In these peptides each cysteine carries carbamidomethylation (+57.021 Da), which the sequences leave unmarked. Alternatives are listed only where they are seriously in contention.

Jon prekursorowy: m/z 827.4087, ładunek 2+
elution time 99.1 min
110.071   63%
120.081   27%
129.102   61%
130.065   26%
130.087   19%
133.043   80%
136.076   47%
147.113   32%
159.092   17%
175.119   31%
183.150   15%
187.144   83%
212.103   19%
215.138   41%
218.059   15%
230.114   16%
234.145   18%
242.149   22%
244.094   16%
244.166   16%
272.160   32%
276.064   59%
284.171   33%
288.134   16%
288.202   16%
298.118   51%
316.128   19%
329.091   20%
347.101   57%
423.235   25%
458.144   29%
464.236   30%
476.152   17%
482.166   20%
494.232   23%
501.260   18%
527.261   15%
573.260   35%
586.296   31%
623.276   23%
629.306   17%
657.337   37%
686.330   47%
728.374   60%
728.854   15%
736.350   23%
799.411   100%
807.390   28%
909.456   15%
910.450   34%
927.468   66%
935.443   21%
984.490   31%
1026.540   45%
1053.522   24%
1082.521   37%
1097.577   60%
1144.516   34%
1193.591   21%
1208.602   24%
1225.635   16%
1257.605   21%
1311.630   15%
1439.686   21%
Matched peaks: 147.113 -> y1 +K, 234.145 -> y2 +S, 494.232 -> y4 +ME, 623.276 -> y5 +E, 736.350 -> y6 +L, 807.390 -> y7 +A, 935.443 -> y8 +Q, 1082.521 -> y9 +F, 1311.630 -> y11 +TQ, 1439.686 -> y13 +GA, 215.138 -> b2 +TL, 272.160 -> b3 +G, 129.102 -> y1-H2O, 130.087 -> y1-NH3, 187.144 -> a2, 244.166 -> a3, 212.103 -> internal-GAT-H2O, 230.114 -> internal-GAT, 242.149 -> internal-LGA, 120.081 -> imm(F)
Potential peptides:
1. TLGATQFQALEMESK (high, 99%)
Chemical formula: C71H116N18O25S | Calculated monoisotopic mass: 1652.8080 Da | Intensity explained: 28% | Protein: Polyprenal reductase (Srd5a3, Q9WUP4) | Taxon: Mus musculus | Order taken from the database: T1-L2, T5-Q6, M12-E13
Likely interfering peptide: TALHYAAAQGCLQAVQLLCEHK [z=3] - 284.171 -> y2, 423.235 -> b4, 586.296 -> b5, 657.337 -> b6, 686.330 -> y5, 728.374 -> b7, 799.411 -> b8, 927.468 -> b9, 984.490 -> b10, 1026.540 -> y8, 1097.577 -> y9, 1144.516 -> b11, 1225.635 -> y10, 1257.605 -> b12

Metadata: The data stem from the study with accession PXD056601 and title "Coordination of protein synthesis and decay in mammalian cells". This sample is of Mus musculus origin. The protein sample was treated with trypsin for digestion. Instrument and fragmentation method: Orbitrap Exploris 480, HCD.